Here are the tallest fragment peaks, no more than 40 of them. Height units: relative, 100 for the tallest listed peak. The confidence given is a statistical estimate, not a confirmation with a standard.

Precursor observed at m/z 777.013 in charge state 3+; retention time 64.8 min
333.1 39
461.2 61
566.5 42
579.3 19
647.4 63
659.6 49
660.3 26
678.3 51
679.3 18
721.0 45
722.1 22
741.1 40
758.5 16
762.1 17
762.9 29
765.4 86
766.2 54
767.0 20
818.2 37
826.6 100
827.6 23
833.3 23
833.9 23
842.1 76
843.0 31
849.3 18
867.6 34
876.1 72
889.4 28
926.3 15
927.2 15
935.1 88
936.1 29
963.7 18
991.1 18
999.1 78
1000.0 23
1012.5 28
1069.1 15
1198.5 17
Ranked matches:
#1 SM[Oxidation]ASWVGNYWGNANQWGASAR, 90%
Modifications: oxidation on M2; Molecular formula: C102H141N31O31S; Calculated monoisotopic mass: 2328.0130 Da; Cleavages seen: 10 of 20; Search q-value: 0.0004; Measured neutral mass: 2328.017 Da; Order not fixed by the main ion series: S1-W5, G7-N8, G11-A13, N14-Q15, S19-R21
Peaks accounted for: y3 = 333.1; y5 = 461.2; y6 = 647.4; y8 = 889.4; y11^2 = 566.5; y12^2 = 659.6; y13^2 = 741.1; y15^2 = 826.6; y16^2 = 876.1; b5 = 579.3; b6 = 678.3; b8 = 849.3; b10 = 1198.5; b13^2 = 721.0; b15^2 = 842.1; b16^2 = 935.1; b17^2 = 963.7; b18^2 = 999.1; b20-H2O^2 = 1069.1; b9 or y18^2 = 1012.5; b6 isotope = 679.3

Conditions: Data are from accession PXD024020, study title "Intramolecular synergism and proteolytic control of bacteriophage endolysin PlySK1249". Species in the dataset: Streptococcus agalactiae FSL S3-026 and Streptococcus dysgalactiae subsp. equisimilis SK1249. The sample was digested using trypsin. Fragments were measured at unit resolution, so match them within 0.5 m/z.